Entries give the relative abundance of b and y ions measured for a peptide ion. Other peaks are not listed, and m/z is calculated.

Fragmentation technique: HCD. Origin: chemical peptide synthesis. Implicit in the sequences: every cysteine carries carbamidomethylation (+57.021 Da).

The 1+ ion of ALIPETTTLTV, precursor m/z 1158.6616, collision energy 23
298.213 1 b3
524.308 2 b5
534.313 1 y5
635.361 6 y6
726.403 15 b7
827.451 41 b8
861.456 100 y8
940.535 75 b9
974.540 9 y9
1041.583 43 b10

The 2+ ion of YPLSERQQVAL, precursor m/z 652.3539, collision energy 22
132.102 3 y1
203.139 15 y2
261.123 13 b2
302.207 4 y3
374.207 9 b3
430.266 2 y4
461.239 4 b4
501.754 26 b8 2+
522.296 4 y9 2+
551.288 92 b9 2+
558.325 1 y5
570.822 48 y10 2+
586.807 100 b10 2+
590.282 2 b5
714.426 5 y6
746.383 3 b6
843.468 6 y7
874.442 3 b7
930.500 23 y8
1002.500 10 b8
1043.584 20 y9
1101.569 14 b9
1140.637 5 y10
1172.606 3 b10

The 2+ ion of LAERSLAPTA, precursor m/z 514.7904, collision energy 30
185.128 4 b2
191.103 7 y2
288.155 48 y3
359.193 4 y4
371.216 4 b7 2+
419.743 9 b8 2+
470.272 5 b4
557.304 3 b5
670.388 11 b6
741.425 100 b7
844.452 4 y8
915.489 3 y9
939.526 2 b9

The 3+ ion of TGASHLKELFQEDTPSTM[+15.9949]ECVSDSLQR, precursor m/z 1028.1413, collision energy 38
159.076 18 b2
175.119 61 y1
230.114 15 b3
303.178 21 y2
416.262 10 y3
454.204 45 b5
503.294 100 y4
567.289 51 b6
618.321 18 y5
695.383 12 b7
705.353 63 y6
804.421 35 y7
824.426 21 b8
937.510 21 b9
964.452 44 y8
1084.579 12 b10
1093.494 35 y9
1212.637 9 b11
1428.609 7 y12
1462.674 25 y25 2+

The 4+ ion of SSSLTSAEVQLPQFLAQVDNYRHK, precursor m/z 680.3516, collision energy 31
147.113 5 y1
175.071 6 b2
284.172 4 y2
302.172 1 y4 2+
359.193 1 y5 2+
375.187 2 b4
440.273 3 y3
466.241 1 y7 2+
476.235 4 b5
530.270 1 y8 2+
539.283 22 y13 3+
563.267 2 b6
565.789 4 y9 2+
576.978 2 y14 3+
603.336 2 y4
622.331 6 y10 2+
634.304 4 b7
695.865 18 y11 2+
717.379 10 y5
759.894 7 y12 2+
763.347 11 b8
808.421 100 y13 2+
832.406 10 y6
862.415 5 b9
864.963 16 y14 2+
928.992 9 y15 2+
931.474 8 y7
978.526 3 y16 2+
990.474 3 b10
1043.047 1 y17 2+
1059.533 6 y8
1103.558 2 b11
1130.570 10 y9
1243.654 5 y10
1390.723 5 y11
1615.834 2 y13